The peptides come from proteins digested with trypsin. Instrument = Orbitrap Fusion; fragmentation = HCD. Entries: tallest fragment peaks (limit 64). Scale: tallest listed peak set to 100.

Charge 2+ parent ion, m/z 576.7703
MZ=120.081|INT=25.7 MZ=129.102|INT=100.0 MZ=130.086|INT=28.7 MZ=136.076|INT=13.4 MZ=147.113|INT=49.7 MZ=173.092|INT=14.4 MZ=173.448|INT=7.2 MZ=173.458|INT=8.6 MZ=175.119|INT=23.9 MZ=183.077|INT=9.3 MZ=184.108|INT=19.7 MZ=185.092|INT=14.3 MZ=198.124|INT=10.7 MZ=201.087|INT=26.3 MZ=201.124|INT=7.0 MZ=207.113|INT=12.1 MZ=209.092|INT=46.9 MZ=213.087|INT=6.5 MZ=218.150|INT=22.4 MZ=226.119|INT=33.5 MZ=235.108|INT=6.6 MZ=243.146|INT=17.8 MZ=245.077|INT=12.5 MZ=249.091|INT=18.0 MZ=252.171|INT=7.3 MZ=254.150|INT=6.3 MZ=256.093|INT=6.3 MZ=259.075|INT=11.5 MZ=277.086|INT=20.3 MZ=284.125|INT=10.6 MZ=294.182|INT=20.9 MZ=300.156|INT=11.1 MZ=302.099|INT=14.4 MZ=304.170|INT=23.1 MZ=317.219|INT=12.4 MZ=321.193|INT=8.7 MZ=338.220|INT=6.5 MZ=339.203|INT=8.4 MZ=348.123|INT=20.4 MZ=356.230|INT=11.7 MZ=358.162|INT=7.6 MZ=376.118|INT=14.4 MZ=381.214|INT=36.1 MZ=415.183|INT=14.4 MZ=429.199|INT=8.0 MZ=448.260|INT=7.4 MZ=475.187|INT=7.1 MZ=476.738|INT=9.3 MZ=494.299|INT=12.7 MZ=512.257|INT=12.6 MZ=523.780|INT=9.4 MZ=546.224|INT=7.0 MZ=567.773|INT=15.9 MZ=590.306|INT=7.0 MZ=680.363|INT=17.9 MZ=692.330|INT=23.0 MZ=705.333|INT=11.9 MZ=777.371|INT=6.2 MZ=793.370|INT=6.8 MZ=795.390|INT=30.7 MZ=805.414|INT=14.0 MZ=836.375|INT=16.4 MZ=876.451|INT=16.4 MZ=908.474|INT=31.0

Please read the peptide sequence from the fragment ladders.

The neutral mass is 1151.526 Da for the 2+ precursor at m/z 576.7703.

y series, C-terminal residue first, counted from water plus a proton (19.018):
y1 147.113: +128.095 = K
y2 218.150: +71.037 = A
y3 317.219: +99.069 = V
y4 448.260: +131.041 = M
y6 692.330: +244.070 = possibly D + E, or M(+15.99) + P
y7 805.414: +113.084 = L/I
y8 876.451: +71.037 = A
From the last y ion to the whole peptide (MH+): 276.08 = possibly E + M(+15.99)

The b series goes from the N-terminus, and its starting value is a proton (1.007):
b2 277.086: +276.079 = possibly E + M(+15.99)
b3 348.123: +71.037 = A

The steps fix <276.079>AL<244.070>MVAK, where a mass stands for residues that they leave open. Read L as L or I.

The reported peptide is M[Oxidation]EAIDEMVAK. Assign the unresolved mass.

M[Oxidation]E accounts for the 276.079 gap (calc. 276.078).
DE accounts for the 244.070 gap (calc. 244.070).
The whole peptide comes to 1151.520 Da, against 1151.526 measured.

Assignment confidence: confident, 99%
Identified fragments:
mz,ion
147.113,y_1
218.150,y_2
317.219,y_3
448.260,y_4
692.330,y_6
805.414,y_7
876.451,y_8
277.086,b_2
348.123,b_3
129.102,y_1-H2O
130.086,y_1-NH3
201.124,y_2-NH3
213.087,b_2-CH4SO
259.075,b_2-H2O
284.125,b_3-CH4SO
249.091,a_2
300.156,internal AID
358.162,internal IDE
376.118,internal DEM
429.199,internal EAID
475.187,internal DEMV